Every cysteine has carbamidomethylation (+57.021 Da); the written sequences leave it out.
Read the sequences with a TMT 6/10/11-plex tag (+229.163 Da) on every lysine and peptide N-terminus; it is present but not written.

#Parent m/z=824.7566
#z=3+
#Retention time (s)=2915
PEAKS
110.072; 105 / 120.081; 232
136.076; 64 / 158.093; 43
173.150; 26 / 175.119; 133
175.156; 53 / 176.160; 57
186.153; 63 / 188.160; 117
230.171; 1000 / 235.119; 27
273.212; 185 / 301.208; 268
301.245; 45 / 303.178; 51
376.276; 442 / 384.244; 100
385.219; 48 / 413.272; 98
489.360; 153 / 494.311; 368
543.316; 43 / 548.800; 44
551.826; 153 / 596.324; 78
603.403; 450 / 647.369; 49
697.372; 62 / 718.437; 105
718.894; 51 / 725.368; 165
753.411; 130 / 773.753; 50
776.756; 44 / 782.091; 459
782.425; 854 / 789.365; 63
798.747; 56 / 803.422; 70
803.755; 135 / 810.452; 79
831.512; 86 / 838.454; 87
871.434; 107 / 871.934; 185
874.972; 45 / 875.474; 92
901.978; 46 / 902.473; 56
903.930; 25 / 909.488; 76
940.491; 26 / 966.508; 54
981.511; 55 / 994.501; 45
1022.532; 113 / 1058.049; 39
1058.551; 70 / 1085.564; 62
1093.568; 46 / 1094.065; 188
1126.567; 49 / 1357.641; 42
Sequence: AM(ox)M(ox)EEIAGFEDRLDNLK (0.99)
Modified residues: oxidation on M2 and oxidation on M3
Molecular formula: C100[13C]8H176N24[15N]2O35S2
Calculated mass: 2471.2442 Da
Explained intensity: 49%
Bond coverage: 10 of 16
Source protein: Nesprin-1 (Syne1, Q6ZWR6)
Position in protein: 3966-3982
Protein's organism: Mus musculus
Measured neutral mass: 2471.248 Da
Peak labels: imm F (120.081), intact tag (230.171), a1 (273.212), b1 (301.208), y1 (376.276), b2-CH4SO (384.244), internal DRL (385.219), y2 (489.360), y6^2+ (494.311), y7-NH3^2+ (543.316), y7^2+ (551.826), y3 (603.403), y4 (718.437), b5-CH4SO (789.365), precursor-CH4SO^3+ (803.422), precursor-CH4SO^3+ M+1 (803.755), y12^2+ (810.452), y5 (831.512), y13^2+ (874.972), y13^2+ M+1 (875.474)

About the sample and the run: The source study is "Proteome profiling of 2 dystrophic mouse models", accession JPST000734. The sample comes from Mus musculus. Recorded for this sample: strain: C57BL/6 background; material: tibialis anterior muscle; health: mixed: healthy and Duchenne muscular dystrophy models; time: 80 weeks of age; multiplexed genotypes: wild type, mdx, mdx52 (3 mice each); fraction: IEF fraction 29. Digestion of the proteins employed trypsin. Measured on Q Exactive (HCD).